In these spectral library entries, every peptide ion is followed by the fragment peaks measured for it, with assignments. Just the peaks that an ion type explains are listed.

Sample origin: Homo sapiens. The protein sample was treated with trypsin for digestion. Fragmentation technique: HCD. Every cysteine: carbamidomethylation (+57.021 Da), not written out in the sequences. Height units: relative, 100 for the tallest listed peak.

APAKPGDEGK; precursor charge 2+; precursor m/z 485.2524
129.102	37	y1-H2O
130.086	2	y1-NH3
141.102	23	a2
147.112	2	y1
169.097	27	b2
186.123	2	y2-H2O
200.140	10	int. AK
204.134	18	y2
222.123	3	b3-H2O
240.135	14	b3
270.108	3	int. PGD
297.192	15	int. PAK
315.166	10	y3-H2O
333.177	12	y3
365.689	2	y7^2
368.228	11	b4
399.149	7	int. PGDE
440.725	3	y9-H2O^2
449.734	57	y9^2
476.246	3	parent-H2O^2
505.222	6	y5
584.266	5	y6-H2O
602.277	100	y6
637.332	12	b7
730.373	18	y7
766.373	5	b8
801.409	29	y8
898.461	7	y9
Match confidence: confident, 99%

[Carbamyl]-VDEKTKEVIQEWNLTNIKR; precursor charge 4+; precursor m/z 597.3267
143.081	34	b1
159.092	63	immonium W
175.119	76	y1
200.139	21	y3-NH3^2
258.109	29	b2
303.214	27	y2
416.298	17	y3
513.315	18	y4-NH3
530.341	66	y4
631.388	100	y5
642.343	23	y10-H2O^2
642.842	27	y10-NH3^2
744.474	35	y6
841.488	19	y7-NH3
858.516	56	y7
1027.570	15	y8-NH3
1044.593	42	y8
1173.636	31	y9
Match confidence: confident, 99%

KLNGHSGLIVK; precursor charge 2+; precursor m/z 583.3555
110.072	3	immonium H
129.103	100	y1-H2O
130.087	23	y1-NH3
147.113	50	y1
224.176	8	b2-H2O
225.158	4	b2-NH3
228.171	5	y2-H2O
242.186	3	b2
246.182	55	y2
309.133	4	int. NGH
338.218	4	b3-H2O
347.686	5	b7^2
359.265	5	y3
404.230	47	b8^2
453.761	7	y9-H2O^2
460.770	26	b9^2
462.767	9	y9^2
510.304	14	b10^2
529.374	8	y5
550.310	7	b5
574.352	5	parent-H2O^2
574.850	8	parent-NH3^2
616.405	22	y6
753.463	8	y7
790.427	15	b8-NH3
807.449	40	b8
810.485	8	y8
920.531	30	b9
924.523	41	y9
1019.601	22	b10
1037.609	26	y10
Match confidence: confident, 99%